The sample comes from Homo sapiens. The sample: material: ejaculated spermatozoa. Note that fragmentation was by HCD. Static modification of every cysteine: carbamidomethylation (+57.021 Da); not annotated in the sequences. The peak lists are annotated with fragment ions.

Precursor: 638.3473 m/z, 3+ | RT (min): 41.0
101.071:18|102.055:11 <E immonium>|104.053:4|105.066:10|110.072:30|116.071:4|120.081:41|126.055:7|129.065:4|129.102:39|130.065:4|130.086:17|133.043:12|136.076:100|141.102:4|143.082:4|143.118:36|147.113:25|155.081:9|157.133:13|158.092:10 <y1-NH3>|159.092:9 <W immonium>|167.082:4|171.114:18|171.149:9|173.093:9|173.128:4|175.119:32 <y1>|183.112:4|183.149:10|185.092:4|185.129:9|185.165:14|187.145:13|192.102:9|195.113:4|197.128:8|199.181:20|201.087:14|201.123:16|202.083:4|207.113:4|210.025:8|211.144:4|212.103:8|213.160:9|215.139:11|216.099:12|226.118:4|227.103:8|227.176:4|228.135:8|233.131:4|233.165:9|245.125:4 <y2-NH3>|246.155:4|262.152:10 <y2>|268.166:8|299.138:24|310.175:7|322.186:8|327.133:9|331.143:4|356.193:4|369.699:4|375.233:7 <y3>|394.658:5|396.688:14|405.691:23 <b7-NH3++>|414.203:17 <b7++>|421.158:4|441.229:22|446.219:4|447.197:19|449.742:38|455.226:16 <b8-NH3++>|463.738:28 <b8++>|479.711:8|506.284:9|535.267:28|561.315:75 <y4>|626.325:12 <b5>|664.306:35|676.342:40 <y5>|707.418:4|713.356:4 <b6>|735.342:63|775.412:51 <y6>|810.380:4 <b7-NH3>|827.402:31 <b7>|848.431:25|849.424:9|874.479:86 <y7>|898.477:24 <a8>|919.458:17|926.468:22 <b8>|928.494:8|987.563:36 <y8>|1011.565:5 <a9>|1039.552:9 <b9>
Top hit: KREPDSNVIVVDWLSR (confidence 99%)
Mods: none
Elemental formula: C84H137N25O26
Calculated mass: 1912.0167 Da
Organism: Homo sapiens
Neutral mass: 1912.020 Da